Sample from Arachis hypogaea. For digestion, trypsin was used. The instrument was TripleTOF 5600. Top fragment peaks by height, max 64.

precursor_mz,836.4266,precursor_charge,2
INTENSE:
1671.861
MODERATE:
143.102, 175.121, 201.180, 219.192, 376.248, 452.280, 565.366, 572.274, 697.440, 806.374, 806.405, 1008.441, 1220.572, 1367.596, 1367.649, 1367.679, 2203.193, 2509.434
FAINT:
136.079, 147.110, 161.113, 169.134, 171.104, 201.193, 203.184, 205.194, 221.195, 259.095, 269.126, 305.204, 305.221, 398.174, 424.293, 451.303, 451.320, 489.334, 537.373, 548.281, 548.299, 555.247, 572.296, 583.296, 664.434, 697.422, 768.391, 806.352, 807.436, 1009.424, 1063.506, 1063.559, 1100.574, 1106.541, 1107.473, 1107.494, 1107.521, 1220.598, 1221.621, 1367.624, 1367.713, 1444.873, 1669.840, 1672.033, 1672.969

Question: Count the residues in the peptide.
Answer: 12 residues.

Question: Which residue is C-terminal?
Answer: R (arginine).

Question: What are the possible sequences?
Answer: (+304.21)-FLVSDSFPGNER (very strong)

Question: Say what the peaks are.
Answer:
y_1	175.121
a_1	424.293
b_1	452.280
a_2	537.373
y_5-NH3	555.247
b_2	565.366
y_5	572.274
b_3	664.434
y_7	806.374
y_9	1008.441
b_7	1100.574
y_10	1107.494
y_11	1220.598
p	1671.861

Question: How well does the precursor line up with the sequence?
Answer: Error -11.0 ppm vs. calculated m/z 836.4358.